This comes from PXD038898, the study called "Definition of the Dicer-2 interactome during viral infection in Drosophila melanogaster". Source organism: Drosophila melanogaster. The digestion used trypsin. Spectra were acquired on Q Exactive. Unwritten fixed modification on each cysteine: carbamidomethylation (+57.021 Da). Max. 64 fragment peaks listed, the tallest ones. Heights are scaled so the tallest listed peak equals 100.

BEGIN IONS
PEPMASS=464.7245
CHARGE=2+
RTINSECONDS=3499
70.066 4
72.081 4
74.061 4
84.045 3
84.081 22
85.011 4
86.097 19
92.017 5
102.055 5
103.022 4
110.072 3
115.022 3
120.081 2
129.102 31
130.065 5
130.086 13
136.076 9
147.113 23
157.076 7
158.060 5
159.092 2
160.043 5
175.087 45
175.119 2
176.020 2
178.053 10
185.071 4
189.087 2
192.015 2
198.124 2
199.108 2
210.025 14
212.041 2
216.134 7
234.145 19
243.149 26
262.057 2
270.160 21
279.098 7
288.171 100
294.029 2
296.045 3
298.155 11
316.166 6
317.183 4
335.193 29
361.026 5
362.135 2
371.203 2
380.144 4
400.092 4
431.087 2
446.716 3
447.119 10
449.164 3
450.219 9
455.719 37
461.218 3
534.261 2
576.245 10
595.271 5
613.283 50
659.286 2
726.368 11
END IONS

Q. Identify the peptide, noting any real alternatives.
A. W[Oxidation]IYDTSK [90%]

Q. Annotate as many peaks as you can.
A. y_1 147.113 | y_2 234.145 | y_3 335.193 | y_4 450.219 | y_5 613.283 | y_6 726.368 | b_2 316.166 | y_1-H2O 129.102 | y_1-NH3 130.086 | y_2-H2O 216.134 | y_3-H2O 317.183 | y_5-H2O 595.271 | b_2-H2O 298.155 | b_3-H2O 461.218 | b_4-H2O 576.245 | a_1 175.087 | a_2 288.171 | prec-H2O(2+) 455.719 | int TS 189.087 | int YD 279.098 | int YDT-H2O 362.135 | int YDT 380.144 | imm T 74.061 | imm K-NH3 84.081 | imm L/I 86.097 | imm Y 136.076 | imm W 159.092

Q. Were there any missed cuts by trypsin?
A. None present.

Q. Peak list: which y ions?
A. y1, y2, y3, y4, y5 and y6.

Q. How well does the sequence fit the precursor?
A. The mass error is +0.7 ppm, as the calculated m/z is 464.7242.